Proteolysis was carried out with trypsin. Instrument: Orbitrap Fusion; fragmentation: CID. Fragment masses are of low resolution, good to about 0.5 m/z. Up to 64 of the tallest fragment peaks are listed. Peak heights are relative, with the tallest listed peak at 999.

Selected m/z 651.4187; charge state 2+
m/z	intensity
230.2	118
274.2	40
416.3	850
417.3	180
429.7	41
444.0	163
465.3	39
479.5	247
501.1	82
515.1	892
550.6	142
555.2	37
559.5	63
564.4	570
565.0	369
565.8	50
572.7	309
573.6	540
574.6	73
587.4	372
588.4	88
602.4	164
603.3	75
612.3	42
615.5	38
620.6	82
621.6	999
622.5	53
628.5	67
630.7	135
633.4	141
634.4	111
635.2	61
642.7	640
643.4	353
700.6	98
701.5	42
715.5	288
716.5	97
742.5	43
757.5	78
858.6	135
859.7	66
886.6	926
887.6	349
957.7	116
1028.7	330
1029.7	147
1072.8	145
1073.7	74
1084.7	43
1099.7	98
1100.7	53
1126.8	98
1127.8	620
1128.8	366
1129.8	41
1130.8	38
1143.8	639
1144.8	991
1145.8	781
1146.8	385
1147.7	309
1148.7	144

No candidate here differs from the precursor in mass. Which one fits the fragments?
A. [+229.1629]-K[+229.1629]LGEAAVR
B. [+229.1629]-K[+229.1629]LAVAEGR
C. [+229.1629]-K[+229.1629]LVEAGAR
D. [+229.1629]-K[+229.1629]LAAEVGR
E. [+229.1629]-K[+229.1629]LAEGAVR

The answer is A.

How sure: almost certain, 99%
Ions assigned:
y2	274.2
y4	416.3
y4 13C	417.3
b4²⁺	444.0
b5²⁺	479.5
b6²⁺	515.1
a1	559.5
b7²⁺	564.4
b1	587.4
b1 13C	588.4
y6	602.4
y6 13C	603.3
prec-H2O²⁺	642.7
b2	700.6
b2 13C	701.5
y7	715.5
y7 13C	716.5
b3	757.5
a4	858.6
b4	886.6
b4 13C	887.6
b5	957.7
b6	1028.7
b6 13C	1029.7
a7	1099.7
b7	1127.8
b7 13C	1128.8